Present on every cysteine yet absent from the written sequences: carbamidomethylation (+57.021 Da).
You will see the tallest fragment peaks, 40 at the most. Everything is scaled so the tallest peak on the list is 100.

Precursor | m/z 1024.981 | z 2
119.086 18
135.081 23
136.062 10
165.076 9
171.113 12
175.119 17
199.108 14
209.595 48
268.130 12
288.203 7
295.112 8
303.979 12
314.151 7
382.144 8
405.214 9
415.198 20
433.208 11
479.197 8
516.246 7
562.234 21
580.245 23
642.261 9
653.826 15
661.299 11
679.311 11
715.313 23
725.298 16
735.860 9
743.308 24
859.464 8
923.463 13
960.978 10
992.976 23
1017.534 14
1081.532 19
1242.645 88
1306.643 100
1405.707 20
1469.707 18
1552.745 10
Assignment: TPSFM(+15.99)YPQGTSSSQM(+15.99)VLR
Assignment confidence: 90%
Also possible: none found
Modified residues: oxidation on M5 and oxidation on M15 | Elemental formula: C87H137N23O30S2 | Theoretical neutral mass: 2047.9343 Da | Intensity explained: 79% | Cleavages seen: 8 of 17 | Organism: Mus musculus | Observed mass: 2047.947 Da
Peak assignments: 175.119: y1, 288.203: y2, 923.463: y8, 1081.532: y10, 1306.643: y12, 653.826: y12^2, 1469.707: y13, 199.108: b2, 433.208: b4, 580.245: b5, 743.308: b6, 859.464: y8-CH4SO, 1017.534: y10-CH4SO, 1242.645: y12-CH4SO, 1405.707: y13-CH4SO, 1552.745: y14-CH4SO, 268.130: b3-H2O, 415.198: b4-H2O, 516.246: b5-CH4SO, 562.234: b5-H2O, 679.311: b6-CH4SO, 725.298: b6-H2O, 171.113: a2, 405.214: a4, 715.313: a6, 992.976: p-CH4SO^2, 295.112: int FM(+15.99), 382.144: int SFM(+15.99), 479.197: int PSFM(+15.99), 642.261: int PSFM(+15.99)Y

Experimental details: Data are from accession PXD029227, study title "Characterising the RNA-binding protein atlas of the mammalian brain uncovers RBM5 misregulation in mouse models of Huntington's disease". The analysed material came from Mus musculus. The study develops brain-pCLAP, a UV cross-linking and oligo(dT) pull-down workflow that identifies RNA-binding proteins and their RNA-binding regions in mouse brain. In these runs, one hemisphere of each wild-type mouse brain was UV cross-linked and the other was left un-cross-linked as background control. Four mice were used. The sample: material: brain hemisphere dissociated cells; genotype: wild type (R6/2 littermate); treatment: UV cross-linked (254 nm); extract: oligo(dT) pull-down of RNA-bound peptides; method: Q Exactive HF, C18 nanoLC, DDA. The peptides come from proteins digested with trypsin. Fragmentation used: HCD.